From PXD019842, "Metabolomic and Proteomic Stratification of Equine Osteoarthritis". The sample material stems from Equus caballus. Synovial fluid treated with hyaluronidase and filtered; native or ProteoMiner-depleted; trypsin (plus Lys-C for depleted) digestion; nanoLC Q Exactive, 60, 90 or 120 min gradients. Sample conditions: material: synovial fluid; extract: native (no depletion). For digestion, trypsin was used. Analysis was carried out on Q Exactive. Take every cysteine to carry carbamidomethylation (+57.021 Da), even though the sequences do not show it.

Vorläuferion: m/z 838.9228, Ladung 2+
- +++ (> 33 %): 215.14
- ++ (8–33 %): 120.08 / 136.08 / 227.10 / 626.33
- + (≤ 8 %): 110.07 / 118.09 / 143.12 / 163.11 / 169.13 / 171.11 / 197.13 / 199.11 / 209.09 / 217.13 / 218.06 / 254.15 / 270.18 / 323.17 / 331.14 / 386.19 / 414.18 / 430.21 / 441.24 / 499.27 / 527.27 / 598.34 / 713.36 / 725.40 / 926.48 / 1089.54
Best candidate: VPVGCLVSNYFPEPV
Reliability: 99%
Also possible: none close
PTMs: only the fixed ones
Mass error: +1.8 ppm
Backbone bonds with an ion: 8 of 14
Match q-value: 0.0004
Protein: Immunoglobulin heavy constant mu (IGHM, H9GZQ9)
Protein's organism: Equus caballus
Precursor neutral mass: 1675.831 Da
Termini: one end was not made by the enzyme
Order taken from the database: V1-P2, V3-L6, S8-N9, P12-E13
Fragment ions: {"118.09": "y1", "120.08": "imm(F)", "136.08": "imm(Y)", "169.13": "a2", "197.13": "b2", "199.11": "internal PE-28", "209.09": "internal PE-18", "215.14": "y2", "218.06": "internal GC", "227.10": "internal PE", "254.15": "internal PVG", "331.14": "internal GCL", "414.18": "internal PVGC", "430.21": "internal VGCL", "441.24": "y4", "527.27": "internal PVGCL", "598.34": "a6", "626.33": "b6", "725.40": "b7", "926.48": "b9", "1089.54": "b10"}